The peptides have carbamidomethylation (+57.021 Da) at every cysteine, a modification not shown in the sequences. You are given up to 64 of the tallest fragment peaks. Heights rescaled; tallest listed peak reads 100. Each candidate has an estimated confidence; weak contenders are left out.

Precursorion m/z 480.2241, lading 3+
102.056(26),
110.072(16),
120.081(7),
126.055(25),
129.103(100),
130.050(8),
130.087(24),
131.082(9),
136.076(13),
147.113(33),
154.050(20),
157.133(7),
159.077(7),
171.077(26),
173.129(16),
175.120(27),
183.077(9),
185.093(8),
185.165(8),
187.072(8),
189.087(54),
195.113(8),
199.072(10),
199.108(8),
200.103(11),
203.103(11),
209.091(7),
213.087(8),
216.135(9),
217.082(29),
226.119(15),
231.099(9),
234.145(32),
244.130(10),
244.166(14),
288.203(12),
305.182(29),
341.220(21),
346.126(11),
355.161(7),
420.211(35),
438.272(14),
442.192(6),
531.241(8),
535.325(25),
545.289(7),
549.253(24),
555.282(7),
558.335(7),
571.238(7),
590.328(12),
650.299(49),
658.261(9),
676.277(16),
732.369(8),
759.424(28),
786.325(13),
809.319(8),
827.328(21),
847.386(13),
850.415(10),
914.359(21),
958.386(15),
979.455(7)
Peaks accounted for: 147.11 [y1 +K]; 234.15 [y2 +S]; 305.18 [y3 +A]; 420.21 [y4 +D]; 549.25 [y5 +E]; 650.30 [y6 +T]; 850.42 [y8 +SL]; 979.46 [y9 +E]; 217.08 [b2 +SE]; 676.28 [b6]; 129.10 [y1-H2O]; 130.09 [y1-NH3]; 216.14 [y2-H2O]; 531.24 [y5-H2O]; 199.07 [b2-H2O]; 442.19 [b4-H2O]; 571.24 [b5-H2O]; 189.09 [a2]; 346.13 [int(TED)]; 102.06 [imm. E]
Top hit: SEDKESLTEDASK (prob. 99%)
Modifications: none
Molecular formula: C57H95N15O28
Calculated monoisotopic mass: 1437.6471 Da
Error: +2.3 ppm
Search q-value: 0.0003
Source protein: Fanconi anemia group D2 protein (FANCD2, Q9BXW9)
Taxon: Homo sapiens
Observed mass: 1437.650 Da
Order taken from the database: S1-E2, D3-K4

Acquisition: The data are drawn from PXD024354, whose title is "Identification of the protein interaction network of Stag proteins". The sample is from Homo sapiens. Conditions of this sample: strain: HCT116 RAD21-mAID-mClover OsTIR1; material: chromatin-bound protein immunoprecipitate. Protein digestion was performed with trypsin. The mass spectrometer used for acquisition was Q Exactive. The software merged each recognised isotope cluster into one peak at charge 1.